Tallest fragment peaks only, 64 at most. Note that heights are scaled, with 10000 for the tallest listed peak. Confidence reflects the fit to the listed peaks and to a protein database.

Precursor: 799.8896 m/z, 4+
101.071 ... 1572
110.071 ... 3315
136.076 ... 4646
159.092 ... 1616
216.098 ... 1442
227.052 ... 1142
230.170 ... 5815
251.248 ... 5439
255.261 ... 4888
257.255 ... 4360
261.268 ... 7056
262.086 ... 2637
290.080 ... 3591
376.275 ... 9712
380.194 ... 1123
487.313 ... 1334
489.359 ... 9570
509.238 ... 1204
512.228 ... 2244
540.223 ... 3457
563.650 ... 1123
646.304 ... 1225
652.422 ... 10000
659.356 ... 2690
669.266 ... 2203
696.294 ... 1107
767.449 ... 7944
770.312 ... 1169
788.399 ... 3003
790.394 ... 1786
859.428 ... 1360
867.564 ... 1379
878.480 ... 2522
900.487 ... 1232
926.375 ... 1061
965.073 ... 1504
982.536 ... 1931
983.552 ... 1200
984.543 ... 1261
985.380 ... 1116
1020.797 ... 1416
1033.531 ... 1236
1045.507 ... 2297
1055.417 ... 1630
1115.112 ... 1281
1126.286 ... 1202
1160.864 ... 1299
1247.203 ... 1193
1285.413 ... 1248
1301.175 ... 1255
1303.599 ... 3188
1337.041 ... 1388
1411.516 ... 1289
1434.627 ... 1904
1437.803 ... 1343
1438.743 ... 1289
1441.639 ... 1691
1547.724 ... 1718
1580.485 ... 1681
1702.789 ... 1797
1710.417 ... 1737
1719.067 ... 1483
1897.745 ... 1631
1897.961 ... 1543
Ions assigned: 101.071: Q immonium, 110.071: H immonium, 136.076: Y immonium, 159.092: W immonium, 216.098: internal QS, 230.170: whole tag, 262.086: a2+, 290.080: b2+, 376.275: y1+, 380.194: internal EIH, 489.359: y2+, 509.238: internal EIHE, 512.228: a4+, 540.223: b4+, 652.422: y3+, 659.356: internal GK[+229.1629]ED, 669.266: b5+, 767.449: y4+, 878.480: y5-NH3+, 982.536: y6+, 1055.417: b8+
Proposed peptide: C[+57.0215]EIHEEWAEGK[+229.1629]EDMLQSQDYLK[+229.1629], probability 0.90
PTMs: carbamidomethylation on C1, a TMT 6/10/11-plex tag on K11 and a TMT 6/10/11-plex tag on K22
Elemental formula: C133[13C]8H216N32[15N]2O46S2
Error: +1.1 ppm
Intensity explained: 50%
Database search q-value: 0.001
Order taken from the database: C1-E2, I3-H4, E6-A8, E9-Q16, S17-Q18

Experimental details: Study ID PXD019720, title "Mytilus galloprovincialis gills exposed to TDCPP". Species: Mytilus galloprovincialis. Experimental condition: run type: fraction series; material: gills; mixed conditions: control, solvent control (acetone) and TDCPP 10 µg/L at 7 and 28 days; extract: high pH reversed-phase peptide fraction; fraction: fraction 3. Proteolysis: trypsin. Instrument | LTQ Orbitrap Elite.